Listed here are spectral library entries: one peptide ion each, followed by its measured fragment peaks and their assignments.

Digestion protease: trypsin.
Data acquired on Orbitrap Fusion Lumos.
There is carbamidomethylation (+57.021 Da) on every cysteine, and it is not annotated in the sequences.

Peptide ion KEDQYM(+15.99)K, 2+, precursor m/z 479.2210
mass=110.071, height=170
mass=129.102, height=999 y1-H2O
mass=130.086, height=144 y1-NH3
mass=133.043, height=64
mass=136.075, height=211 imm Y
mass=147.112, height=301 y1
mass=161.092, height=93
mass=175.119, height=112
mass=213.123, height=86
mass=230.150, height=133 a2
mass=240.133, height=119 b2-H2O
mass=244.093, height=106
mass=272.172, height=83
mass=294.148, height=327 y2
mass=322.187, height=72
mass=355.122, height=98
mass=356.144, height=63 b3-NH3
mass=366.188, height=73
mass=373.178, height=70
mass=393.213, height=111 y3-CH4SO
mass=407.157, height=74 internal DQY
mass=438.708, height=496
mass=447.220, height=554 p-CH4SO^2
mass=457.210, height=122 y3
mass=470.709, height=226 p-NH3^2
mass=484.206, height=126 b4-NH3
mass=501.230, height=95 b4
mass=504.242, height=79
mass=521.273, height=98 y4-CH4SO
mass=537.235, height=67
mass=608.273, height=75
mass=636.297, height=387 a5
mass=647.270, height=126 b5-NH3
mass=664.293, height=134 b5
mass=700.295, height=157 y5
mass=704.300, height=69
mass=747.330, height=191 b6-CH4SO
mass=765.341, height=610 y6-CH4SO
mass=811.325, height=113 b6
mass=829.336, height=293 y6
Certainty: 99%

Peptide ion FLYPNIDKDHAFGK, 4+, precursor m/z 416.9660
mass=110.071, height=30 imm H
mass=119.049, height=27
mass=120.081, height=999 imm F
mass=129.102, height=135 y1-H2O
mass=130.086, height=50 y1-NH3
mass=136.075, height=537 imm Y
mass=147.044, height=28
mass=147.113, height=68 y1
mass=167.081, height=40
mass=184.108, height=47 internal PN-CO
mass=186.124, height=38 y2-H2O
mass=187.107, height=35 y5^3
mass=200.139, height=87
mass=204.134, height=135 y2
mass=212.103, height=189 internal PN
mass=233.127, height=25
mass=233.164, height=276 a2
mass=249.159, height=143
mass=261.159, height=79 b2
mass=324.128, height=30 internal DHA
mass=325.186, height=33 internal PNI
mass=351.202, height=123 y3
mass=401.712, height=48 y7^2
mass=422.239, height=90 y4
mass=432.223, height=25
mass=440.213, height=29 internal PNID
mass=559.298, height=99 y5
mass=567.252, height=38
mass=674.324, height=86 y6
mass=714.320, height=31
mass=802.419, height=50 y7
mass=899.438, height=42 y8-H2O
mass=917.443, height=244 y8
mass=1030.528, height=152 y9
mass=1040.523, height=36
mass=1127.553, height=54 y10-NH3
mass=1144.574, height=173 y10
mass=1155.549, height=37
mass=1223.609, height=137 y11-H2O
mass=1241.625, height=433 y11
Certainty: 99%